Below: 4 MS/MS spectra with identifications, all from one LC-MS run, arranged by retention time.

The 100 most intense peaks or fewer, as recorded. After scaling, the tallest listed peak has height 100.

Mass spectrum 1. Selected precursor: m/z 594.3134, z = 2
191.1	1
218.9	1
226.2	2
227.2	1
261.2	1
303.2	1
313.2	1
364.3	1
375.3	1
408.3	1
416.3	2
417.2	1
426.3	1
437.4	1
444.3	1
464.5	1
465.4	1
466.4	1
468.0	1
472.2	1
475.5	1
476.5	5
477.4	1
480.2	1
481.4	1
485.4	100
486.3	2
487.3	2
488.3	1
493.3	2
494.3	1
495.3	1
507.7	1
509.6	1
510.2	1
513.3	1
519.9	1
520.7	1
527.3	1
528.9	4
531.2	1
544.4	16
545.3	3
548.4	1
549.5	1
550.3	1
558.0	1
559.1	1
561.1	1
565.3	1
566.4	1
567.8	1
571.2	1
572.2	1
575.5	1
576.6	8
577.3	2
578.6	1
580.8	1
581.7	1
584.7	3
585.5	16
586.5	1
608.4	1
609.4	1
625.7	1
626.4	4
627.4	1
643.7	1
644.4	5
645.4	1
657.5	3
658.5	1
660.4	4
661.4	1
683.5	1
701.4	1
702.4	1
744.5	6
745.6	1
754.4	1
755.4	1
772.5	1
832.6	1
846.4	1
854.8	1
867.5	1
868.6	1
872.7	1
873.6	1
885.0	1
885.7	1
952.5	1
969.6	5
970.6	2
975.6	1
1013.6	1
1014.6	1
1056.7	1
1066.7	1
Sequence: MSPQSIGAIQR
Confidence: confident, 99%
Residues whose order the peaks leave open: P3-Q4, A8-R11
Fragment ions: y9-H2O++ 476.5 | y9++ 485.4 | y4 487.3 | y4 M+1 488.3 | y10++ 528.9 | y5 544.4 | y5 M+1 545.3 | parent-H2O++ 585.5 | b6-H2O 626.4 | b6 644.4 | b6 M+1 645.4 | y6 657.5 | y6 M+1 658.5 | y7 744.5 | y7 M+1 745.6 | y9 969.6 | y9 M+1 970.6

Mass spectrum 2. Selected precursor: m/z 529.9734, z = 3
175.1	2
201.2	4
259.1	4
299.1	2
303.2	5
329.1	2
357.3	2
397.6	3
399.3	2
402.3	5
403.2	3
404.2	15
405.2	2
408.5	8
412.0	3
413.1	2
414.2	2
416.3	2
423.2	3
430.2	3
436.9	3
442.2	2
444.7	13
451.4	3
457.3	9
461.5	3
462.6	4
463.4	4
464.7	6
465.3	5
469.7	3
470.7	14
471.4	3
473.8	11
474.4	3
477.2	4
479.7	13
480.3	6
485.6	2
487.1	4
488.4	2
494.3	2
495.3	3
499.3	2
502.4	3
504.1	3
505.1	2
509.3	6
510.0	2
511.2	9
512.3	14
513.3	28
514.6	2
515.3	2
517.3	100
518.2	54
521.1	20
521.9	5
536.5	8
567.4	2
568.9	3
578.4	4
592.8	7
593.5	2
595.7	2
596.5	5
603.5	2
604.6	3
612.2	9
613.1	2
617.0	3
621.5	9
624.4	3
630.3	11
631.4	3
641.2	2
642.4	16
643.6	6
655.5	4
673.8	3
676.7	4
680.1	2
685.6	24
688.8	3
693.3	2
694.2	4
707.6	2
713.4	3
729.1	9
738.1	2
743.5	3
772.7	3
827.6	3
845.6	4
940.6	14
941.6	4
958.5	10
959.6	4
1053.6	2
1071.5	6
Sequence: ISQSLLTNTIITQR
Confidence: confident, 99%
Residues whose order the peaks leave open: I1-S2, S4-L6, N8-T9, Q13-R14
Fragment ions: b2 201.2 | y2 303.2 | b3 329.1 | y3 404.2 | y3 M+1 405.2 | b9-H2O++ 470.7 | y8++ 473.8 | b9++ 479.7 | y4-H2O 499.3 | b5-H2O 511.2 | b5-NH3 512.3 | y4 517.3 | b10++ 536.5 | y11-H2O++ 621.5 | y5 or y11++ 630.3 | b6 642.4 | y12-H2O++ 685.6 | y6-H2O 713.4 | y13-H2O++ 729.1 | b7 743.5 | b9-H2O 940.6 | b9-H2O M+1 941.6 | b9 958.5 | b9 M+1 959.6 | b10 1071.5

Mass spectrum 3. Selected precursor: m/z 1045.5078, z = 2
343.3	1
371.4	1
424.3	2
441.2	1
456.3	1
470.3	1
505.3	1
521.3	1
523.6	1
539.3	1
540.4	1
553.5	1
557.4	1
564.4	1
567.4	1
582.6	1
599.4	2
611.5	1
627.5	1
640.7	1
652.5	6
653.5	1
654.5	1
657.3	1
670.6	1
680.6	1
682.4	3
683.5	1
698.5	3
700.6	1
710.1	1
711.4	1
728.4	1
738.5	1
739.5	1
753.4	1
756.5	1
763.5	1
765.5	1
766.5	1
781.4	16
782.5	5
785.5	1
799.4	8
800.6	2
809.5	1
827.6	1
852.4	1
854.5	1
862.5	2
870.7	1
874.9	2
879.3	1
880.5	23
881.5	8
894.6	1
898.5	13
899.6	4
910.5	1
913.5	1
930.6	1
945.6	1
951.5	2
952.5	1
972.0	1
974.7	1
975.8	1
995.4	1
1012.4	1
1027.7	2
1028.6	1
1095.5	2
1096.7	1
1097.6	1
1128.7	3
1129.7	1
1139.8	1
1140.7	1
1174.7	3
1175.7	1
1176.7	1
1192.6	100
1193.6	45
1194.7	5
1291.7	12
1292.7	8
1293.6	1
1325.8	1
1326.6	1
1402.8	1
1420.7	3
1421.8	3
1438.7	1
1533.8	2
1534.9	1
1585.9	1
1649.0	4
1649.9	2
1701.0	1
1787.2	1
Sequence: TVAAVDLEVPGSGELM(+15.99)GGSER
Confidence: confident, 99%
Residues whose order the peaks leave open: T1-V5, G11-S12, G13-R21
Fragment ions: b8-H2O 781.4 | b8 799.4 | b8 M+1 800.6 | b9-H2O 880.5 | b9-H2O M+1 881.5 | b9 898.5 | b9 M+1 899.6 | y9 951.5 | y9 M+1 952.5 | y11 1095.5 | y11 M+1 1096.7 | y12-H2O 1174.7 | y12-H2O M+1 1175.7 | y12 1192.6 | y12 M+1 1193.6 | y13 1291.7 | y13 M+1 1292.7 | y14 1420.7 | y15 1533.8 | y15 M+1 1534.9 | y16 1649.0 | y16 M+1 1649.9

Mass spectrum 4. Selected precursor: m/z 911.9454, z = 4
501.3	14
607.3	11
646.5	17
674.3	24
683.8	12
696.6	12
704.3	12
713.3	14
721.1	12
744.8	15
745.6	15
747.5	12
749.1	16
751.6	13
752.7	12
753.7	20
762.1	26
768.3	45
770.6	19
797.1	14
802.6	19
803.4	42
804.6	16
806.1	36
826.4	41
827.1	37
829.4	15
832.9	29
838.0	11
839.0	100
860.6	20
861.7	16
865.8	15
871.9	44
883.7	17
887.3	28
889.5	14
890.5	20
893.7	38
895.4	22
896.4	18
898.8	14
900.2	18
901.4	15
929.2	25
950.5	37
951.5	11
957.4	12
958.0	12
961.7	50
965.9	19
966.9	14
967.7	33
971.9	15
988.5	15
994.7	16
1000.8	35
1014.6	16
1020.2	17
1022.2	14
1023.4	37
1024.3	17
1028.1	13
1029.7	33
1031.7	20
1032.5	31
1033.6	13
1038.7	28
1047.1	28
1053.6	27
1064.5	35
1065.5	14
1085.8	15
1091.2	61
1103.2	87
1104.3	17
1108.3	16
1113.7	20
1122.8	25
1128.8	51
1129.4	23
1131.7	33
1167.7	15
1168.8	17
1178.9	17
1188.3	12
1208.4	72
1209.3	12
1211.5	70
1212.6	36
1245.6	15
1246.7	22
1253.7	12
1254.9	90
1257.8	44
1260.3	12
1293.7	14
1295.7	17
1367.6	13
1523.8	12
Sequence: DKNEEVATTENADDANKTEEPLVVATDVSALIDK
Confidence: confident, 99%
Residues whose order the peaks leave open: D1-T9, E10-A15, N16-E19, P21-V23, S29-L31, I32-K34
Fragment ions: y6 646.5 | y14++ 721.1 | y7 745.6 | b21+++ or b7-H2O 768.3 | b15++ 802.6 | b23+++ 839.0 | y8 860.6 | b24+++ 871.9 | y9 961.7 | b27+++ 967.7 | b9 988.5 | b28+++ 1000.8 | y10-H2O 1014.6 | b29+++ or b19-H2O++ 1029.7 | y10 1032.5 | y10 M+1 1033.6 | b19++ 1038.7 | b31+++ 1091.2 | b20++ 1103.2 | y11-H2O 1113.7 | y11 1131.7 | b23++ 1257.8

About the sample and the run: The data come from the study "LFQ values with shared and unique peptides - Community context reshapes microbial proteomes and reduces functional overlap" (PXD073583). Cell pellets sonicated, proteins separated by SDS-PAGE with in-gel digestion, or S-Trap plus basic pH reversed-phase fractionation for pairwise pellets; supernatants enriched with StrataClean beads then gel. C18 nanoLC, CID data-dependent MS/MS on LTQ Orbitrap, Velos Pro or Elite. Sample conditions: medium: YCFA medium. The peptides result from digestion with trypsin. Fragmentation by CID. Fragment masses are of low resolution, good to about 0.5 m/z.